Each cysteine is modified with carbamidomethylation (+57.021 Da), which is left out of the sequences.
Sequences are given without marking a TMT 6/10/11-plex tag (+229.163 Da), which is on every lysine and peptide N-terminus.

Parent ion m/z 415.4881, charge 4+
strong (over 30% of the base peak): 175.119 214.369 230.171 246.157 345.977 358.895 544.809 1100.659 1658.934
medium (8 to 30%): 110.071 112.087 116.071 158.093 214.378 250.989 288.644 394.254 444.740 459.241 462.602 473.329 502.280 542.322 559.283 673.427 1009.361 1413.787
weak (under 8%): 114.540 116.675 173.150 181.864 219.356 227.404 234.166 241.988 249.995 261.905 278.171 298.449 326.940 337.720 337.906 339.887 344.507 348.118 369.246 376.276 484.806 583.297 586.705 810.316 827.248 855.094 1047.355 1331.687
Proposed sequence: RQGKGDSPEAR
Confidence in the match: 0.90
PTMs: only the fixed ones; Precursor mass error: -2.0 ppm; Share of listed intensity explained: 38%; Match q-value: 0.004; From protein: Vinculin (VCL, P18206); Location: 450-460; Species: Homo sapiens; Measured neutral mass: 1657.923 Da; Order not shown by the fragments: R1-D6, S7-E9
Ions assigned: imm(R-NH3) at 112.087, y1-NH3 at 158.093, y1 at 175.119, cleaved tag at 230.171, y2 at 246.157, b5-NH3++ at 484.806, b6-NH3++ at 542.322, y5 at 559.283, b6 at 1100.659, b9 at 1413.787, precursor at 1658.934

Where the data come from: Species of origin: Homo sapiens. The sample: strain: iPSC line with NKX2-1 GFP and SFTPC tdTomato reporters; material: iPSC-derived alveolar epithelial type 2 cells; genotype: doxycycline-inducible KRAS G12D in AAVS1; extract: whole proteome; tmt mix: doxycycline vs vehicle. Proteolysis: trypsin. Instrument | Q Exactive HF-X. Charge deconvolution was applied to those fragments whose charge was readable.